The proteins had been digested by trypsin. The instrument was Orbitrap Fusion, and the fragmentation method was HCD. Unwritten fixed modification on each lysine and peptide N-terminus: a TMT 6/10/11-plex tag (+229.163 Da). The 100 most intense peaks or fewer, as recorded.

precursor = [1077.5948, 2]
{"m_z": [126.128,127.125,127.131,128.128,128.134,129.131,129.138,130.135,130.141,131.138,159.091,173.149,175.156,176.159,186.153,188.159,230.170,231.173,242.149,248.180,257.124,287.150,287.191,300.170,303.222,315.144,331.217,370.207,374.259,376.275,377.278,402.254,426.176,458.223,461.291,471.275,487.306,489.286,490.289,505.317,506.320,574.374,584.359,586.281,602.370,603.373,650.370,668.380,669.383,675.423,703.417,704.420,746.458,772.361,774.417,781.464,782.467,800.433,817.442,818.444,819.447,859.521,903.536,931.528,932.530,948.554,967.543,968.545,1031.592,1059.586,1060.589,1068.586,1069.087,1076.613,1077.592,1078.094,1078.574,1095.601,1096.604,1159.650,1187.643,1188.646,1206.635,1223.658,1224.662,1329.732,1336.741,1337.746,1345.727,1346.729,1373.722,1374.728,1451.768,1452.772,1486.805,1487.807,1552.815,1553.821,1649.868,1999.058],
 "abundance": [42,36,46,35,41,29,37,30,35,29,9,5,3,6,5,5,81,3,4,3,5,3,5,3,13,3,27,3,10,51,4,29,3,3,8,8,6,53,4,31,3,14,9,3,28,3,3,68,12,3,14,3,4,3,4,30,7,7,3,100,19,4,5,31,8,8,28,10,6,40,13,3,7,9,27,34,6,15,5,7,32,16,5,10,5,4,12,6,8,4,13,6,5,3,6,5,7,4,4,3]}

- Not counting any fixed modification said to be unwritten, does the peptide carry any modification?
  Negative.

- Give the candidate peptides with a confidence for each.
  TASITDLQQWIYEK (prob. 99%)

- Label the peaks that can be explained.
  126.128 [tag reporter]; 127.125 [tag reporter]; 127.131 [tag reporter]; 128.128 [tag reporter]; 128.134 [tag reporter]; 129.131 [tag reporter]; 129.138 [tag reporter]; 130.135 [tag reporter]; 130.141 [tag reporter]; 131.138 [tag reporter]; 159.091 [W immonium]; 230.170 [whole tag]; 231.173 [whole tag 13C]; 242.149 [int. LQ]; 257.124 [int. QQ]; 287.150 [int. QW-CO]; 300.170 [int. WI]; 303.222 [a1]; 315.144 [int. QW]; 331.217 [b1]; 370.207 [int. LQQ]; 374.259 [a2]; 376.275 [y1]; 377.278 [y1 13C]; 402.254 [b2]; 458.223 [int. TDLQ]; 461.291 [a3]; 471.275 [b3-H2O]; 487.306 [y2-H2O]; 489.286 [b3]; 490.289 [b3 13C]; 505.317 [y2]; 506.320 [y2 13C]; 574.374 [a4]; 584.359 [b4-H2O]; 602.370 [b4]; 603.373 [b4 13C]; 650.370 [y3-H2O]; 668.380 [y3]; 669.383 [y3 13C]; 675.423 [a5]; 703.417 [b5]; 704.420 [b5 13C]; 781.464 [y4]; 782.467 [y4 13C]; 800.433 [b6-H2O]; 818.444 [b6]; 819.447 [b6 13C]; 903.536 [a7]; 931.528 [b7]; 932.530 [b7 13C]; 967.543 [y5]; 968.545 [y5 13C]; 1031.592 [a8]; 1059.586 [b8]; 1060.589 [b8 13C]; 1068.586 [precursor-H2O²⁺]; 1069.087 [precursor-NH3²⁺]; 1077.592 [precursor²⁺]; 1078.094 [precursor²⁺ 13C]; 1095.601 [y6]; 1096.604 [y6 13C]; 1159.650 [a9]; 1187.643 [b9]; 1188.646 [b9 13C]; 1206.635 [y7-NH3]; 1223.658 [y7]; 1224.662 [y7 13C]; 1336.741 [y8]; 1337.746 [y8 13C]; 1345.727 [a10]; 1346.729 [a10 13C]; 1373.722 [b10]; 1374.728 [b10 13C]; 1451.768 [y9]; 1452.772 [y9 13C]; 1486.805 [b11]; 1487.807 [b11 13C]; 1552.815 [y10]; 1553.821 [y10 13C]; 1649.868 [b12]

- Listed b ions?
  b1, b2, b3, b4, b5, b6, b7, b8, b9, b10, b11 and b12.